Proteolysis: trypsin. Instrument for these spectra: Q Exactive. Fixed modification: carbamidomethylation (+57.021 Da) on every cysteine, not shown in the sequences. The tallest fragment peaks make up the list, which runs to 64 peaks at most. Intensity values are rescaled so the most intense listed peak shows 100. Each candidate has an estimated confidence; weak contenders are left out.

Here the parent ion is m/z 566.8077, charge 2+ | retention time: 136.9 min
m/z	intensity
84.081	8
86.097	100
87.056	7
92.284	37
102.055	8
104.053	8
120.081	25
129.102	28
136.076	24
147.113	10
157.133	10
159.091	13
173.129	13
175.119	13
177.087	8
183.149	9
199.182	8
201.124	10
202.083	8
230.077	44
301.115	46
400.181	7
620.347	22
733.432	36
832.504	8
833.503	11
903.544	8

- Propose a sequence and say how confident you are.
  NDAVLLNFAR
Match probability: 0.99

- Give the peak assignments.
  86.097 [immonium L/I], 87.056 [a1], 120.081 [immonium F], 175.119 [y1], 202.083 [a2], 230.077 [b2], 301.115 [b3], 400.181 [b4], 620.347 [y5], 733.432 [y6], 832.504 [y7], 903.544 [y8]

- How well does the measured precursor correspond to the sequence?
  The error is -2.5 ppm relative to the theoretical m/z of 566.8091.

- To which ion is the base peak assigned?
  m/z 86.097 is identified as immonium L/I, representing the immonium ion of leucine or isoleucine.

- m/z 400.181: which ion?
  The annotation at m/z 400.181 is b4, which stands for the first 4 residues (NDAV), charge 1+.

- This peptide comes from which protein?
  phosphoglycerate dehydrogenase (THAPSDRAFT_268970, B8C3X1, Thalassiosira pseudonana), residues 288 to 297.